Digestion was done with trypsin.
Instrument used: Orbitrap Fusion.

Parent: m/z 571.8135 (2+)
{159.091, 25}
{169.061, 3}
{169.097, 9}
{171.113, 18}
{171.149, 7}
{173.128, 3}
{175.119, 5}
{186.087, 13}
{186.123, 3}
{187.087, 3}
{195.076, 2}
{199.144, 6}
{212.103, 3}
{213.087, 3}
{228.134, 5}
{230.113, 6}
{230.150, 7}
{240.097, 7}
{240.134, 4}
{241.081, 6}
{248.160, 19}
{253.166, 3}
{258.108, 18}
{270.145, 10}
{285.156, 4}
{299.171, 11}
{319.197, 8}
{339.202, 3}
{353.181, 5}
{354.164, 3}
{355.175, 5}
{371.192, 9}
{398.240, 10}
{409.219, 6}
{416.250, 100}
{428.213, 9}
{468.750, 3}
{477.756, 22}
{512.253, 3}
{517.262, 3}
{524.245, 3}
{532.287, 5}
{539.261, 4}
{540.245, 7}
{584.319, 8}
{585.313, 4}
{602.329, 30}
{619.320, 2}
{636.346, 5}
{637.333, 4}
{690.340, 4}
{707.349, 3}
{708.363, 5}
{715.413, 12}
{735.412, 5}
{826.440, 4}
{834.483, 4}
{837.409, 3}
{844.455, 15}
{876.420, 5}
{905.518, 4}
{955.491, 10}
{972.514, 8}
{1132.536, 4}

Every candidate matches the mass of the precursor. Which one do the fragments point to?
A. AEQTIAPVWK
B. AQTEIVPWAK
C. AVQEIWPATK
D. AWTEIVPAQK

C = AVQEIWPATK. Number of matched b and y ions: 0 for A, 0 for B, 10 for C and 0 for D.

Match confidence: 99%
Annotation:
m/z 248.160: y2
m/z 319.197: y3
m/z 416.250: y4
m/z 602.329: y5
m/z 715.413: y6
m/z 844.455: y7
m/z 972.514: y8
m/z 171.113: b2
m/z 299.171: b3
m/z 428.213: b4
m/z 230.150: y2-H2O
m/z 398.240: y4-H2O
m/z 584.319: y5-H2O
m/z 826.440: y7-H2O
m/z 955.491: y8-NH3
m/z 477.756: y8-H2O^2+
m/z 169.097: internal-PA
m/z 228.134: internal-VQ
m/z 230.113: internal-QE-CO
m/z 240.097: internal-QE-H2O
m/z 258.108: internal-QE
m/z 270.145: internal-PAT
m/z 353.181: internal-QEI-H2O
m/z 355.175: internal-WPA
m/z 371.192: internal-QEI
m/z 159.091: imm(W)